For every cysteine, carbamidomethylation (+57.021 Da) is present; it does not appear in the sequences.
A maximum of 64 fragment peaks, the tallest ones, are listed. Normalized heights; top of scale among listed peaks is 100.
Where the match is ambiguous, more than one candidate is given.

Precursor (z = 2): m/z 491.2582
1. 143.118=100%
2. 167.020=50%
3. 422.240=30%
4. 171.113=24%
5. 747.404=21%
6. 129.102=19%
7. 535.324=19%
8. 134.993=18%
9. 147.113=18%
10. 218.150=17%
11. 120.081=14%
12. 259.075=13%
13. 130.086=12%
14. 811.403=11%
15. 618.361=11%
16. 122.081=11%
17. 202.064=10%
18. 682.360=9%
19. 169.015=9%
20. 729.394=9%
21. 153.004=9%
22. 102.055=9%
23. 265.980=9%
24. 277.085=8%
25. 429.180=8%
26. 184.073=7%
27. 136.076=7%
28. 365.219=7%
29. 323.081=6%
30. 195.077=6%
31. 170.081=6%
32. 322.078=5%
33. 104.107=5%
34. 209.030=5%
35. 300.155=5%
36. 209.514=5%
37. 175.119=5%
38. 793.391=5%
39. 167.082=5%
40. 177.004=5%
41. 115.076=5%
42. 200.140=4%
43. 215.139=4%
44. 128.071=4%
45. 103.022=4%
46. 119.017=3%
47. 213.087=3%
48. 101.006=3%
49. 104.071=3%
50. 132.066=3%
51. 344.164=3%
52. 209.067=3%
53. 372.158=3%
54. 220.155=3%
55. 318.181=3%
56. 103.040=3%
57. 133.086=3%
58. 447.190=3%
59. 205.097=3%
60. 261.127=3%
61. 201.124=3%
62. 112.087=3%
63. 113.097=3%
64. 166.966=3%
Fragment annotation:
E immonium 102.055
F immonium 120.081
y(1)-H2O 129.102
y(1)-NH3 130.086
a(2) 143.118
y(1) 147.113
b(2) 171.113
y(2)-H2O 200.140
y(2)-NH3 201.124
int. GF 205.097
y(2) 218.150
int. EM[+15.9949]-H2O 259.075
int. M[+15.9949]I 261.127
int. EM[+15.9949] 277.085
b(3) 300.155
int. IGF 318.181
y(3) 365.219
y(4) 422.240
b(4)-H2O 429.180
b(4) 447.190
y(5) 535.324
y(6)-CH4SO 618.361
y(6) 682.360
y(7)-CH4SO 747.404
y(7)-H2O 793.391
y(7) 811.403
Suggested sequence: GLEM[+15.9949]IGFAK
Posterior probability: 0.99
Modified residues: oxidation on M4 | Formula: C44H72N10O13S | Theoretical neutral mass: 980.5001 Da | Intensity explained: 60% | Bond coverage: 7 of 8 | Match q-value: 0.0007 | Order taken from the database: G1-L2

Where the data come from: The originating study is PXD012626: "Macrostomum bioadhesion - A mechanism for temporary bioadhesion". Taxon: Macrostomum lignano. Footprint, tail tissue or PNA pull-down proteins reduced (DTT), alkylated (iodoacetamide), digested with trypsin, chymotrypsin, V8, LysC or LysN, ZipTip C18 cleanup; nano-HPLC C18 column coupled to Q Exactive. Sample conditions: strain: DV1. Digestion protease: trypsin. Measured on Q Exactive (HCD).